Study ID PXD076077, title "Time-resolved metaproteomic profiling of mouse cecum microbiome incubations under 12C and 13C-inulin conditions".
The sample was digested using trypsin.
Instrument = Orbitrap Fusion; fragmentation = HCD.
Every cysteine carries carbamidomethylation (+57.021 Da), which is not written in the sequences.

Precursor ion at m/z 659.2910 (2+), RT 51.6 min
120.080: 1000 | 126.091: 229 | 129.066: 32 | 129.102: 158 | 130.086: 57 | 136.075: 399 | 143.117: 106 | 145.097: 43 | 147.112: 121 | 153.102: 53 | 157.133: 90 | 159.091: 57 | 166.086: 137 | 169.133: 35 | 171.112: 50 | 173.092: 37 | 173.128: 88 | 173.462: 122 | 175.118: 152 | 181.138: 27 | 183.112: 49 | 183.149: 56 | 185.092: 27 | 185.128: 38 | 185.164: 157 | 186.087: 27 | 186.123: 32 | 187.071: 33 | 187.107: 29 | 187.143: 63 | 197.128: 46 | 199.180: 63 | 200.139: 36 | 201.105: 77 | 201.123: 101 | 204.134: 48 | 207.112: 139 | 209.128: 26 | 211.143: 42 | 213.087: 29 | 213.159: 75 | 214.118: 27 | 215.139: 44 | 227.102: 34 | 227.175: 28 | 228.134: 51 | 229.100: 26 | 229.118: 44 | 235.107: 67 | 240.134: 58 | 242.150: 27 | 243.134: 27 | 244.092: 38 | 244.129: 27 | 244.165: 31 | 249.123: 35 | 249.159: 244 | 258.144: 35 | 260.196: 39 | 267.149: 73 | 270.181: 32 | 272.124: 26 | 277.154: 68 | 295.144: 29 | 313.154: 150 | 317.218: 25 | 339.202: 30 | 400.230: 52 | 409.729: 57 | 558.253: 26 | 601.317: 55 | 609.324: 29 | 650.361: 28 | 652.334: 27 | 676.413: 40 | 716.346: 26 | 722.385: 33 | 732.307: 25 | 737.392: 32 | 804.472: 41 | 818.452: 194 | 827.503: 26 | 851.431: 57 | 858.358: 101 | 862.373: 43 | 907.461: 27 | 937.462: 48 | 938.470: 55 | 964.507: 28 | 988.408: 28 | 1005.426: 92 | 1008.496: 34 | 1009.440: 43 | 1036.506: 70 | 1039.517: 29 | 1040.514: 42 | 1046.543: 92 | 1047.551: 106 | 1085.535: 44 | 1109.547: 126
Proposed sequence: AGGDKENGEFFF
P(correct): 75%
Alternative assignments: none
Measured neutral mass: 1316.567 Da
Labelled peaks:
166.09,y1
313.15,y2
129.07,b2
186.09,b3
558.25,b6
858.36,b9
1005.43,b10
295.14,y2-H2O
988.41,b10-NH3
120.08,imm. F